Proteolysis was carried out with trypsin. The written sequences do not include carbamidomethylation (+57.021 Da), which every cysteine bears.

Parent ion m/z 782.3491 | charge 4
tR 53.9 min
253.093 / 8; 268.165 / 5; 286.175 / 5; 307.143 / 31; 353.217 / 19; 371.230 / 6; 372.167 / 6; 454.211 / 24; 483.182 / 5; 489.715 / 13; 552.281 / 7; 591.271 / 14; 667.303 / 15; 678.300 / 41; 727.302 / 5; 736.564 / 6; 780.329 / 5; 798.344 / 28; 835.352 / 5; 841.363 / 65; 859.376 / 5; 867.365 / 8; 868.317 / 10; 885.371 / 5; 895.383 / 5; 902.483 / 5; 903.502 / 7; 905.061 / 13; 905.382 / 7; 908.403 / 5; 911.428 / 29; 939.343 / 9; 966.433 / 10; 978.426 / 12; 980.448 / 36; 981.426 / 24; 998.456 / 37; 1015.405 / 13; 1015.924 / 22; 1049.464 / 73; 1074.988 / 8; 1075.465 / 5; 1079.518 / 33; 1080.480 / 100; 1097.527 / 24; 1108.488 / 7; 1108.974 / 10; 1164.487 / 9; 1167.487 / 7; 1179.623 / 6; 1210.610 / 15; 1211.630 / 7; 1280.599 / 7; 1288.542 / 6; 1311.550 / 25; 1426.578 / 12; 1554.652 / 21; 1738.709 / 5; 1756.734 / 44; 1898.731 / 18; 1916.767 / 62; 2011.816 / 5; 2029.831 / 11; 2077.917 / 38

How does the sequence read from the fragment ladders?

In neutral form, the 4+ precursor at m/z 782.3491 has a mass of 3125.367 Da.

y ions in order from the C-terminus, measured from water plus a proton (19.018):
y2 307.143: +288.125 = a gap that may be C(+57.02) + K (this step gives no order)
y3 454.211: +147.068 = F
y4 591.271: +137.060 = H
y5 678.300: +87.029 = S
y6 841.363: +163.063 = Y
y7 978.426: +137.063 = H
y8 1049.464: +71.038 = A
y9 1164.487: +115.023 = D
y10 1311.550: +147.063 = F
y11 1426.578: +115.028 = D
y? 1756.734: +330.156 = a stretch of undetermined residues
y? 1916.767: +160.033 = C(+57.02)
y? 2029.831: +113.064 = L/I
The last y ion falls 1096.54 short of MH+, which corresponds to a stretch of undetermined residues

b ladder from the N-terminus, baseline proton = 1.007:
b? 286.175: +285.168 = a gap that may be V + W (this step gives no order)
b? 552.281: +266.106 = a gap that may be E + H (this step gives no order)
b? 667.303: +115.022 = D
b? 798.344: +131.041 = M
b? 911.428: +113.084 = L/I
b? 998.456: +87.028 = S
b? 1097.527: +99.071 = V
b? 1210.610: +113.083 = L/I
b? 2077.917: +867.307 = a stretch of undetermined residues

Combined: <gap 285.168><gap 266.106>DMLSVLC<gap 330.156>DFDAHYSHF<gap 288.125>. These steps give only the mass of each gap. Read L as L or I.

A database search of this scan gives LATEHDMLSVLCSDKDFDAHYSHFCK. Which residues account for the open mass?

LAT weighs 285.169, for the gap of 285.168.
EH weighs 266.102, for the gap of 266.106.
SDK weighs 330.154, for the gap of 330.156.
C(cam)K weighs 288.126, for the gap of 288.125.
The peptide's calculated mass is 3125.368 Da.

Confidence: firm
Fragment assignments:
int. HD 253.093
b3-H2O 268.165
b3 286.175
y2 307.143
int. AHY 372.167
y3 454.211
int. TEHD 483.182
y7^2+ 489.715
b5 552.281
y4 591.271
b6 667.303
y5 678.300
b7-H2O 780.329
b7 798.344
y13^2+ 835.352
y6 841.363
b8 911.428
y7 978.426
b9-H2O 980.448
y24^3+ 981.426
b9 998.456
y8 1049.464
b19^2+ 1074.988
b10-H2O 1079.518
b10 1097.527
y18^2+ 1108.488
y9 1164.487
b11 1210.610
y10 1311.550
y11 1426.578
y14-H2O 1738.709
y14 1756.734
y15 1916.767
y16 2029.831
b18 2077.917